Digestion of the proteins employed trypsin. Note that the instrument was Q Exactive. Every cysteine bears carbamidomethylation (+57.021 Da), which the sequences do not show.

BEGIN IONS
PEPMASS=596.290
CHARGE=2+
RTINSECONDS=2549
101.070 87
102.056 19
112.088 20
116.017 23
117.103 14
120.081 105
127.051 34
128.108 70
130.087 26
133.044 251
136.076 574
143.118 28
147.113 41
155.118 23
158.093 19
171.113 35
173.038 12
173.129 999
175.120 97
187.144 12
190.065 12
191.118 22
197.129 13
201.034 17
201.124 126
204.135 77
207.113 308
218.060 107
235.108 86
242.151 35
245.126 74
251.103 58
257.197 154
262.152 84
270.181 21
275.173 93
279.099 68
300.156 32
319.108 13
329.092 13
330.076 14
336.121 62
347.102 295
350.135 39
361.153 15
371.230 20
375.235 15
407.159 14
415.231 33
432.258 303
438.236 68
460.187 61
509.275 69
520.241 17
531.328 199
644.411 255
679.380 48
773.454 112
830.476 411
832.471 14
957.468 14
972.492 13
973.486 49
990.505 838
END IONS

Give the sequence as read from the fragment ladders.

Precursor (2+) at m/z 596.290: neutral mass 1190.565 Da.

y series, C-terminal end first, starting from the mass of water plus a proton (19.018):
y1 147.113: +128.095 = K
y2 204.135: +57.022 = G
y3 275.173: +71.038 = A
y4 438.236: +163.063 = Y
y5 509.275: +71.039 = A
y7 679.380: +170.105 = a gap that may be A + V, or G + L/I (this step gives no order)
y9 957.468: +278.088 = a gap that may be D + Y, or M + M(+15.99) (this step gives no order)
Whole peptide (MH+) minus the last y ion: 234.10 = a gap that may be A + Y, or F + S, or H + P (this step gives no order)

Start at 1.007 (a proton) and follow the b series from the N-terminus:
b2 235.108: +234.101 = a gap that may be A + Y, or F + S, or H + P (this step gives no order)
b3 350.135: +115.027 = D

Across the two ladders, b 350.135 to the complement of y 679.380: 163.06 = Y

Reading, N- to C-terminus: {234.101}DY{170.105}AYAGK (unresolved stretches are given as masses).

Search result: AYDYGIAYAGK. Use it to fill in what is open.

The gap of 234.101 is AY, calculated 234.100.
The gap of 170.105 is GI, calculated 170.106.
Whole peptide: calculated 1190.561 Da, measured 1190.565.

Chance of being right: 99%
Fragment assignments: 147.113 y1 | 204.135 y2 | 275.173 y3 | 438.236 y4 | 509.275 y5 | 679.380 y7 | 957.468 y9 | 235.108 b2 | 350.135 b3 | 130.087 y1-NH3 | 207.113 a2 | 242.151 internal GIA | 336.121 internal DYG | 136.076 imm. Y
Another precursor seems to contribute: TVCGELVGISR/2 at m/z 595.82, with 175.120 y1 | 201.124 b2 | 262.152 y2 | 361.153 b3 | 375.235 y3 | 432.258 y4 | 531.328 y5 | 644.411 y6 | 773.454 y7 | 830.476 y8 | 990.505 y9